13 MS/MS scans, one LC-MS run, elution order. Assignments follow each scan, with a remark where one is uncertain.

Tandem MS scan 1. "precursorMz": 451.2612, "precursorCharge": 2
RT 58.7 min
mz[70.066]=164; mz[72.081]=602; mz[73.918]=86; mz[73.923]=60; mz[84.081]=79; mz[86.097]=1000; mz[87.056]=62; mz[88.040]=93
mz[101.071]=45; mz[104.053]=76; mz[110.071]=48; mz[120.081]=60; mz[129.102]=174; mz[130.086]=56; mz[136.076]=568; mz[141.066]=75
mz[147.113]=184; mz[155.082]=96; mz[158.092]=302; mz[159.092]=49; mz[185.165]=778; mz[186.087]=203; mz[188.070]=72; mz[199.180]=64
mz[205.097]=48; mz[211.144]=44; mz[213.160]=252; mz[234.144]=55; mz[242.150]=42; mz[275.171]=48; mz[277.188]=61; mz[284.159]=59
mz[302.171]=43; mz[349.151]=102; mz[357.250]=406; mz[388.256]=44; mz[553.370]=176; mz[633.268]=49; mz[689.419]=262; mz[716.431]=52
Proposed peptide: NAYPVPLK
Posterior probability: 98%
Modified residues: none
Molecular formula: C43H68N10O11
Precursor neutral mass: 900.508 Da
Fragment annotation:
m/z 70.066: immonium P
m/z 72.081: immonium V
m/z 84.081: immonium K-NH3
m/z 86.097: immonium L/I
m/z 87.056: a1
m/z 129.102: y1-H2O
m/z 130.086: y1-NH3
m/z 136.076: immonium Y
m/z 147.113: y1
m/z 158.092: a2
m/z 186.087: b2
m/z 211.144: internal PL
m/z 277.188: y5²⁺
m/z 349.151: b3
m/z 357.250: y3
m/z 553.370: y5
m/z 716.431: y6

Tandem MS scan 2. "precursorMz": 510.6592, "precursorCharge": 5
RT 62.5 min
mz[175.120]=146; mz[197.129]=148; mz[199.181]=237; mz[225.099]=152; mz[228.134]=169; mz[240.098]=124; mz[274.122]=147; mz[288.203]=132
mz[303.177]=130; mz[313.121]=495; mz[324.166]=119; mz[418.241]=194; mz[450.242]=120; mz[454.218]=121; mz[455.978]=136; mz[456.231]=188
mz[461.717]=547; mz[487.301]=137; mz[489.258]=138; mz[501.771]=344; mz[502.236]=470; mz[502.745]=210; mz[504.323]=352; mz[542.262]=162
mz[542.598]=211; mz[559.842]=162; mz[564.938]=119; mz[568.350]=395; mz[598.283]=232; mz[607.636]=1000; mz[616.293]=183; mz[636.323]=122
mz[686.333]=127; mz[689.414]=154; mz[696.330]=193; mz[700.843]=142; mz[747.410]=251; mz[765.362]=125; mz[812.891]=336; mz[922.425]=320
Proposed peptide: TAVQESIPVSHVIEHPEYDDRK
Posterior probability: 90%
Modified residues: none
Molecular formula: C111H173N31O38
Species: Nematostella vectensis
Precursor neutral mass: 2548.260 Da
Fragment annotation:
m/z 324.166: internal VSH
m/z 418.241: y3
m/z 461.717: y7²⁺
m/z 542.262: y13³⁺
m/z 542.598: y13³⁺ 13C
m/z 598.283: b6-H2O
m/z 607.636: y15³⁺
m/z 616.293: b6
m/z 696.330: y5
m/z 700.843: y11²⁺
m/z 812.891: y13²⁺
m/z 922.425: y7

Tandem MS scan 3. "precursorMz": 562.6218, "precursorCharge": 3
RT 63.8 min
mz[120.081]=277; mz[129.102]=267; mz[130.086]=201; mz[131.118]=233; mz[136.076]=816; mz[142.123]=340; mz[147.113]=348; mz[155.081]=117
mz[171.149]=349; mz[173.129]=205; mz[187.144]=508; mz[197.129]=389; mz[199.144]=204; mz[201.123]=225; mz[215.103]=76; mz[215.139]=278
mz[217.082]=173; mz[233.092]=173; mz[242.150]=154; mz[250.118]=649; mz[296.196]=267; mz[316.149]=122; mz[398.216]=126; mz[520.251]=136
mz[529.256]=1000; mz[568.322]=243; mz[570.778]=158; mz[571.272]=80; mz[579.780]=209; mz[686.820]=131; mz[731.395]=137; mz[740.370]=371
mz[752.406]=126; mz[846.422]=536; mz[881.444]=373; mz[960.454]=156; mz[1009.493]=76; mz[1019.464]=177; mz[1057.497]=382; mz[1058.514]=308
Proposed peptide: LTVVDTPGYGDGINHK
Posterior probability: 99%
Modified residues: none
Molecular formula: C74H116N20O25
Species: Nematostella vectensis
Precursor neutral mass: 1684.844 Da
Fragment annotation:
m/z 129.102: y1-H2O
m/z 130.086: y1-NH3
m/z 136.076: immonium Y
m/z 147.113: y1
m/z 155.081: internal PG
m/z 171.149: internal VV-CO
m/z 173.129: internal TV-CO
m/z 187.144: a2
m/z 197.129: b2-H2O
m/z 199.144: internal VV
m/z 201.123: internal TV
m/z 215.103: internal VD
m/z 215.139: b2
m/z 217.082: internal DT
m/z 296.196: b3-H2O
m/z 316.149: internal VDT
m/z 398.216: y3
m/z 520.251: y10-H2O²⁺
m/z 529.256: y10²⁺
m/z 568.322: y5
m/z 570.778: y11-H2O²⁺
m/z 571.272: y11-NH3²⁺
m/z 579.780: y11²⁺
m/z 740.370: y7
m/z 960.454: y9
m/z 1057.497: y10

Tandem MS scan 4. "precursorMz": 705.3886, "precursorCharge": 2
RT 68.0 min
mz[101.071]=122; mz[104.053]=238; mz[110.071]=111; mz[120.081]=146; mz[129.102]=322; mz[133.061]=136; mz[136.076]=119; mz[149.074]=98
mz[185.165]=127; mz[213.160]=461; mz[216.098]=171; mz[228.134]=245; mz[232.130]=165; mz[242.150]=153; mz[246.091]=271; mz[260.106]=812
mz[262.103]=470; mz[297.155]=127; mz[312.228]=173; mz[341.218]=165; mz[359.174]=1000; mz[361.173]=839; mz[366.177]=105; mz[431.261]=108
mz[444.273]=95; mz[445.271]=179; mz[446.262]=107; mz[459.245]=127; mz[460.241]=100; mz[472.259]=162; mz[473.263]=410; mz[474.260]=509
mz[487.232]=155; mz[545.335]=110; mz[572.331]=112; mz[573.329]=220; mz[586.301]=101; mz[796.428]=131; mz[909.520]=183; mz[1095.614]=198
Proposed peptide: GASVSVIDLHGVGAK
Posterior probability: 90%
Modified residues: none
Molecular formula: C61H104N18O20
Species: Nematostella vectensis
Precursor neutral mass: 1408.763 Da
Fragment annotation:
m/z 101.071: a2
m/z 110.071: immonium H
m/z 129.102: y1-H2O
m/z 216.098: b3
m/z 297.155: b4-H2O
m/z 431.261: y5
m/z 796.428: y8
m/z 909.520: y9
m/z 1095.614: y11

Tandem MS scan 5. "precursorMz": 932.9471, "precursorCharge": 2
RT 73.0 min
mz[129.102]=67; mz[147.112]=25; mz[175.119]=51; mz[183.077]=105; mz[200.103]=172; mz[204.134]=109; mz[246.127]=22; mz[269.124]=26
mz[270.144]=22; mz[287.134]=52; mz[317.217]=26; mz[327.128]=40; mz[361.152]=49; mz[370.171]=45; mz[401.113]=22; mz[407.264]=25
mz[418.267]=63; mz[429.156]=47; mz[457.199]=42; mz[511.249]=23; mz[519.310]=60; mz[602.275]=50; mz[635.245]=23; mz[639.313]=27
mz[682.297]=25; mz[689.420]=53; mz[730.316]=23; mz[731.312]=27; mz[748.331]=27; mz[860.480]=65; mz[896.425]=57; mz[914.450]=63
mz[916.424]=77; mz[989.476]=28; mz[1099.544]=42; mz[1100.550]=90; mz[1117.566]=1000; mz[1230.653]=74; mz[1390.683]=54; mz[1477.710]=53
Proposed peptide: AQSTSC(cam)IPC(cam)GNGLTTLGK
Posterior probability: 99%
Modified residues: carbamidomethylation on C6 and carbamidomethylation on C9
Molecular formula: C75H129N23O28S2
Species: Nematostella vectensis
Precursor neutral mass: 1863.880 Da
Fragment annotation:
m/z 129.102: y1-H2O
m/z 147.112: y1
m/z 183.077: b2-NH3
m/z 200.103: b2
m/z 204.134: y2
m/z 269.124: b3-H2O
m/z 287.134: b3
m/z 317.217: y3
m/z 361.152: internal SC(cam)I
m/z 370.171: b4-H2O
m/z 418.267: y4
m/z 429.156: internal PC(cam)GN
m/z 457.199: b5-H2O
m/z 519.310: y5
m/z 635.245: b6
m/z 689.420: y7
m/z 730.316: b7-H2O
m/z 731.312: b7-NH3
m/z 748.331: b7
m/z 860.480: y9
m/z 1099.544: y11-H2O
m/z 1100.550: y11-NH3
m/z 1117.566: y11
m/z 1230.653: y12
m/z 1390.683: y13
m/z 1477.710: y14

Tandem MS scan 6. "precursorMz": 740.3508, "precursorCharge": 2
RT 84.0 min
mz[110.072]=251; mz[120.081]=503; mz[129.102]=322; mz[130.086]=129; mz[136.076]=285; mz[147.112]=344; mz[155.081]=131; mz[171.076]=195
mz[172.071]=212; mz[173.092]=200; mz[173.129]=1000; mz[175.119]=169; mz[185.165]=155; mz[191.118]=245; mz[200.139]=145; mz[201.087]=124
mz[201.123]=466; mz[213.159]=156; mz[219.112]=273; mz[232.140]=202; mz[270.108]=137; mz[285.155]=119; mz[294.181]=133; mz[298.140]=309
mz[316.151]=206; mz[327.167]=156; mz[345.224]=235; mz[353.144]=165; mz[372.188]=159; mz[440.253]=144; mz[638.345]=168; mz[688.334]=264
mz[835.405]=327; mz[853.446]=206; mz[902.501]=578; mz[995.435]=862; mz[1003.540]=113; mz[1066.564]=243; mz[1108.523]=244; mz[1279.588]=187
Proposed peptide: SIGNIC(cam)FNNDLGR
Posterior probability: 99%
Modified residues: carbamidomethylation on C6
Molecular formula: C61H98N20O21S
Species: Nematostella vectensis
Precursor neutral mass: 1478.687 Da
Fragment annotation:
m/z 120.081: immonium F
m/z 172.071: internal GN
m/z 173.129: a2
m/z 175.119: y1
m/z 201.123: b2
m/z 232.140: y2
m/z 285.155: internal IGN
m/z 345.224: y3
m/z 372.188: b4
m/z 688.334: y6
m/z 835.405: y7
m/z 995.435: y8
m/z 1108.523: y9
m/z 1279.588: y11

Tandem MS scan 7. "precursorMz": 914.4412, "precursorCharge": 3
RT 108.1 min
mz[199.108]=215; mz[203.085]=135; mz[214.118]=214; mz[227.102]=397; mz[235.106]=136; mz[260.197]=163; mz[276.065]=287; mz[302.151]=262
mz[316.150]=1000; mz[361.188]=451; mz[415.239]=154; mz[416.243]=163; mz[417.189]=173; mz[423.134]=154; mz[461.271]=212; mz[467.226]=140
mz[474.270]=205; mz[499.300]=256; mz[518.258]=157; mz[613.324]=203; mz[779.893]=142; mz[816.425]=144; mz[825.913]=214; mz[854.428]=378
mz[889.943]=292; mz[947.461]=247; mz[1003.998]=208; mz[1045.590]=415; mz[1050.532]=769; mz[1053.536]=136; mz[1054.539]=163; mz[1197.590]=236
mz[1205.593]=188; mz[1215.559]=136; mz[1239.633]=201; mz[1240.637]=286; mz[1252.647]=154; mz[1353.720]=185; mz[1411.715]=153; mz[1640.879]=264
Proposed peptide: AIC(cam)DFQLDAGPLDQFPHSTEPNLR
Posterior probability: 90%
Modified residues: carbamidomethylation on C3
Molecular formula: C120H181N33O39S
Species: Nematostella vectensis
Precursor neutral mass: 2740.302 Da
Fragment annotation:
m/z 423.134: internal C(cam)DF
m/z 499.300: y4
m/z 816.425: y7
m/z 825.913: y14²⁺
m/z 854.428: y15²⁺
m/z 889.943: y16²⁺
m/z 947.461: y17²⁺
m/z 1003.998: y18²⁺
m/z 1050.532: y9
m/z 1197.590: y10

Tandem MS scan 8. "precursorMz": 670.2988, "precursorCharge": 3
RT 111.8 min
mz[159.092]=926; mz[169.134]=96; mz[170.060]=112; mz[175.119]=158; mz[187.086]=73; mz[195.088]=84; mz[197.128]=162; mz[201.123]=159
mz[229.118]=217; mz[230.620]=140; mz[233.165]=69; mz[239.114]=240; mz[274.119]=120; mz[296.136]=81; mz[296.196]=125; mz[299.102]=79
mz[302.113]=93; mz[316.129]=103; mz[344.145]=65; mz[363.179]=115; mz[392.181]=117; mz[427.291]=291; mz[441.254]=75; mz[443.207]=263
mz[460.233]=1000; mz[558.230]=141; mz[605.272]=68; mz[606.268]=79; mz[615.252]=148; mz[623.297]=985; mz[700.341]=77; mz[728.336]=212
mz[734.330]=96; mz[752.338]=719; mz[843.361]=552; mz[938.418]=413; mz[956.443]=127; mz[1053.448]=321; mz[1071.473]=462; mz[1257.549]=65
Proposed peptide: THGFDGLDLDWEYPGMR
Posterior probability: 99%
Modified residues: none
Molecular formula: C90H125N23O28S
Precursor neutral mass: 2007.875 Da
Fragment annotation:
m/z 159.092: immonium W
m/z 175.119: y1
m/z 195.088: internal HG
m/z 201.123: internal LD-CO
m/z 229.118: internal LD
m/z 230.620: y4²⁺
m/z 239.114: b2
m/z 274.119: internal DW-CO
m/z 296.136: b3
m/z 302.113: internal DW
m/z 316.129: internal WE
m/z 344.145: internal DLD
m/z 363.179: y3
m/z 443.207: b4
m/z 460.233: y4
m/z 558.230: b5
m/z 606.268: y5-NH3
m/z 615.252: b6
m/z 623.297: y5
m/z 700.341: a7
m/z 728.336: b7
m/z 734.330: y6-H2O
m/z 752.338: y6
m/z 843.361: b8
m/z 938.418: y7
m/z 956.443: b9
m/z 1053.448: y8
m/z 1071.473: b10
m/z 1257.549: b11

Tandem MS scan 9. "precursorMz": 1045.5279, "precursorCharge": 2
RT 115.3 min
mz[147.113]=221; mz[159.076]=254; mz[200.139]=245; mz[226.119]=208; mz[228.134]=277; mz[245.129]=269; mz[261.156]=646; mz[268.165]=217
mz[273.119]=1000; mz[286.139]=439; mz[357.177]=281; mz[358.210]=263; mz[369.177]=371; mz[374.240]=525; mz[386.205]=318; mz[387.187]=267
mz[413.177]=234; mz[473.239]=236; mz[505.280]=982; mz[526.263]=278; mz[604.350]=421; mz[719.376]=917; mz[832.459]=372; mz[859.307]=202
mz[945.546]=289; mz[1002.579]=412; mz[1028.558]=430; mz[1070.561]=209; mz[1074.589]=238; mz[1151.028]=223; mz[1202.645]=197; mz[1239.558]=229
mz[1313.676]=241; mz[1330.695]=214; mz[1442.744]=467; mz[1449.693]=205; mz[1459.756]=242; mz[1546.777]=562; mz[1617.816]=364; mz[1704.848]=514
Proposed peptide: (ac)-VSTGYLDIEGSKEAIFYR
Posterior probability: 60%
Precursor neutral mass: 2089.041 Da
Fragment annotation:
m/z 369.177: b4-H2O
m/z 387.187: b4
m/z 1070.561: y9

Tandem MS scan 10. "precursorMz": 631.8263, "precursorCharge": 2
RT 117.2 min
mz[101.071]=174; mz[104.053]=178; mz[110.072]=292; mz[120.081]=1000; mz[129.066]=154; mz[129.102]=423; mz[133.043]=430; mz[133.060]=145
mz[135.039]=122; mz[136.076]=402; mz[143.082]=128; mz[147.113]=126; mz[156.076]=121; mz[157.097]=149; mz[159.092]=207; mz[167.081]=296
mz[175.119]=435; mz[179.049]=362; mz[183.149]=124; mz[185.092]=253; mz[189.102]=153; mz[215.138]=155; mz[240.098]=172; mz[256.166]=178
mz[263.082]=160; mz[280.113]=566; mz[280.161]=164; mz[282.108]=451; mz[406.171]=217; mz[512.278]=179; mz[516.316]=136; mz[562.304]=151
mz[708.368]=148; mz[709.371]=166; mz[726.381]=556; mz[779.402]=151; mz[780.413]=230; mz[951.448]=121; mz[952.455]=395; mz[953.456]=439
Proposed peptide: (pyro)-QQPSLPTFSFK
Posterior probability: 90%
Modified residues: cyclisation to pyroglutamate on the N-terminus
Molecular formula: C60H87N13O17
Species: Nematostella vectensis
Precursor neutral mass: 1261.638 Da
Fragment annotation:
m/z 101.071: immonium Q
m/z 120.081: immonium F
m/z 129.102: y1-H2O
m/z 147.113: y1
m/z 240.098: b2
m/z 406.171: b4-H2O
m/z 512.278: y9²⁺
m/z 708.368: y6-H2O
m/z 726.381: y6
m/z 951.448: b9-H2O
m/z 952.455: b9-NH3
m/z 953.456: b9-NH3 13C

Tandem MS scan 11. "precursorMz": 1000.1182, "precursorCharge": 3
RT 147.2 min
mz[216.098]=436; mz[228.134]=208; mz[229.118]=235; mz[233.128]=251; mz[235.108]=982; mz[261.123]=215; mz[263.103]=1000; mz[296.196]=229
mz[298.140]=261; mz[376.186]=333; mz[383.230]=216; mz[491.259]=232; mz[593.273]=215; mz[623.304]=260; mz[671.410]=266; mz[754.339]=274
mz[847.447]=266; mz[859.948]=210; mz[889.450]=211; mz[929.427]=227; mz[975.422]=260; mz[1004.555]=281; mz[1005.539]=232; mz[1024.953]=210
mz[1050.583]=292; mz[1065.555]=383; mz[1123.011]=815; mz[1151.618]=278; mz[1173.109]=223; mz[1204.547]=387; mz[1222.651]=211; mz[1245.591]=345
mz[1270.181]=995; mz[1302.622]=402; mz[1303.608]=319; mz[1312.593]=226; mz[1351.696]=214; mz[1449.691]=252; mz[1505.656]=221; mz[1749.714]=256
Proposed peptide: DFISQYPVVSIEDAFDQDHWDAWSK
Posterior probability: 90%
Modified residues: none
Molecular formula: C138H188N32O44
Species: Nematostella vectensis
Precursor neutral mass: 2997.333 Da
Fragment annotation:
m/z 235.108: a2
m/z 263.103: b2
m/z 296.196: internal PVV
m/z 376.186: b3
m/z 383.230: internal PVVS
m/z 491.259: y4
m/z 754.339: b6
m/z 929.427: y7
m/z 975.422: y16²⁺
m/z 1024.953: y17²⁺
m/z 1123.011: y19²⁺
m/z 1204.547: y20²⁺
m/z 1505.656: y12
m/z 1749.714: y14

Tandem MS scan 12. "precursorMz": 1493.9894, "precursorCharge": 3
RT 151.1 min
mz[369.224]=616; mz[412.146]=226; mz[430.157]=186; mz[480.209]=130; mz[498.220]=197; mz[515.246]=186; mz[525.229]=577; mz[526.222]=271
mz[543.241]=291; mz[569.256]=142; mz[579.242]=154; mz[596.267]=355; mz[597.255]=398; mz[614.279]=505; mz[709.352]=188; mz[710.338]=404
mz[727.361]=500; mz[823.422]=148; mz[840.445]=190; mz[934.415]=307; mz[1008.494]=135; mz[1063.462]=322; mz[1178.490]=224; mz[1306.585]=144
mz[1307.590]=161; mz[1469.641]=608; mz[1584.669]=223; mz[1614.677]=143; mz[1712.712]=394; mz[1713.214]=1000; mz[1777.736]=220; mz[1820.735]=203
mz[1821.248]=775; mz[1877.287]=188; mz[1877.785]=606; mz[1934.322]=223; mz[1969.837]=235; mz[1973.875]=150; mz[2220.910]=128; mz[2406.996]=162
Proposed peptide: EGENIAIISEPTC(cam)EEALSMWMDEFIDYKDEGYC(cam)ANPPR
Posterior probability: 90%
Modified residues: carbamidomethylation on C13 and carbamidomethylation on C33
Molecular formula: C193H287N47O68S4
Species: Nematostella vectensis
Precursor neutral mass: 4478.946 Da
Fragment annotation:
m/z 369.224: y3
m/z 412.146: b4-H2O
m/z 430.157: b4
m/z 515.246: a5
m/z 525.229: b5-H2O
m/z 543.241: b5
m/z 596.267: b6-H2O
m/z 597.255: b6-NH3
m/z 614.279: b6
m/z 709.352: b7-H2O
m/z 710.338: b7-NH3
m/z 727.361: b7
m/z 823.422: b8-NH3
m/z 840.445: b8
m/z 934.415: y8
m/z 1063.462: y9
m/z 1178.490: y10
m/z 1306.585: y11
m/z 1307.590: y11 13C
m/z 1469.641: y12
m/z 1584.669: y13
m/z 1712.712: y28²⁺
m/z 1713.214: y28²⁺ 13C
m/z 1877.287: y31²⁺
m/z 1877.785: y31²⁺ 13C
m/z 1973.875: y16

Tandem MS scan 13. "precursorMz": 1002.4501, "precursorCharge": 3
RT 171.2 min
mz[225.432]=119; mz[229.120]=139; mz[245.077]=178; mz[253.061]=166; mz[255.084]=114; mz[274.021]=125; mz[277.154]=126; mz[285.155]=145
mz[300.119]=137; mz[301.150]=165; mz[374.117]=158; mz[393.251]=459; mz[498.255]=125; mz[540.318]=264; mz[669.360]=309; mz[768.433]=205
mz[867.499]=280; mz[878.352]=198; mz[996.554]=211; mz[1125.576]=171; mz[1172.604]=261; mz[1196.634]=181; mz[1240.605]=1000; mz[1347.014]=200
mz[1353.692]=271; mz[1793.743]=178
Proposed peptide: NGLDTDDFESETAQEIDEEVVEFFVK
Posterior probability: 90%
Modified residues: none
Molecular formula: C131H193N29O52
Species: Nematostella vectensis
Precursor neutral mass: 3004.328 Da
Fragment annotation:
m/z 229.120: internal LD
m/z 245.077: internal DE
m/z 285.155: b3
m/z 301.150: internal TAQ
m/z 374.117: internal DEE
m/z 393.251: y3
m/z 540.318: y4
m/z 669.360: y5
m/z 768.433: y6
m/z 867.499: y7
m/z 878.352: b8
m/z 996.554: y8
m/z 1125.576: y9
m/z 1240.605: y10
m/z 1353.692: y11

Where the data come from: The sample was sourced from Nematostella vectensis. The peptides come from proteins digested with trypsin. Fragmentation was carried out by HCD, with Q Exactive as the instrument.